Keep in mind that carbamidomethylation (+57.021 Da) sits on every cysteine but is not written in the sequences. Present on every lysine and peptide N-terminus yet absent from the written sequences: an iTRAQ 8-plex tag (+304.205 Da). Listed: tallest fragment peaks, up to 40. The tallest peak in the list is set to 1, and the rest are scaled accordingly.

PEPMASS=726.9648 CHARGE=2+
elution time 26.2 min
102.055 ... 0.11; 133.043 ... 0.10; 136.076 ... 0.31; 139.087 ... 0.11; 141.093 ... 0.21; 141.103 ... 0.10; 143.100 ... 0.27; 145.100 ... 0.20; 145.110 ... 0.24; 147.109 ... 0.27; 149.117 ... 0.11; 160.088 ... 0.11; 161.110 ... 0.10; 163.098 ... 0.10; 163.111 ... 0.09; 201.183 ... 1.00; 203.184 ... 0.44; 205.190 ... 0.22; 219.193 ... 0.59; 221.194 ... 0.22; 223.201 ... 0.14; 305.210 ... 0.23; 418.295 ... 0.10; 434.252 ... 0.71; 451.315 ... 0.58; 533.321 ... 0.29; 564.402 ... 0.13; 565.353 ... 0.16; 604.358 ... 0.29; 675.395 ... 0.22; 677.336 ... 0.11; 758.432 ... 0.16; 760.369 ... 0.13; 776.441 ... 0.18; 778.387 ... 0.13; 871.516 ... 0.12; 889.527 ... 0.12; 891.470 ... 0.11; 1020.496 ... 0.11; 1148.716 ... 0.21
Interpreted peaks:
451.315,y1
564.402,y2
434.252,b1
533.321,b2
604.358,b3
675.395,b4
776.441,b5
889.527,b6
758.432,b5-H2O
871.516,b6-H2O
102.055,imm(E)
305.210,tag ion
Candidates:
#1 EVAATLLK	0.99
Modified residues: only the fixed ones; Precursor error: -1.5 ppm; Intensity explained: 34%; Protein: Arginine--tRNA ligase (argS, B0JLI8); Residues: 60-67; Species: Microcystis aeruginosa; Residues the ladder does not order: none

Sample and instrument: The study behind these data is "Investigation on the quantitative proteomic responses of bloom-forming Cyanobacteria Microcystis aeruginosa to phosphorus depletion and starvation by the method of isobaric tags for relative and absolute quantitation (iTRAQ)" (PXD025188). The material is from Microcystis aeruginosa. Recorded for this sample: strain: FACHB-905; material: cells; medium: BG-11 with varied phosphorus; time: 7 days; mixed conditions: phosphorus 5.4 mg/L (2 replicates), 0.054 mg/L (3 replicates), 0 mg/L (3 replicates); fraction: SCX fraction 6. Digested with trypsin. Precursors were fragmented using HCD; instrument: Q Exactive HF.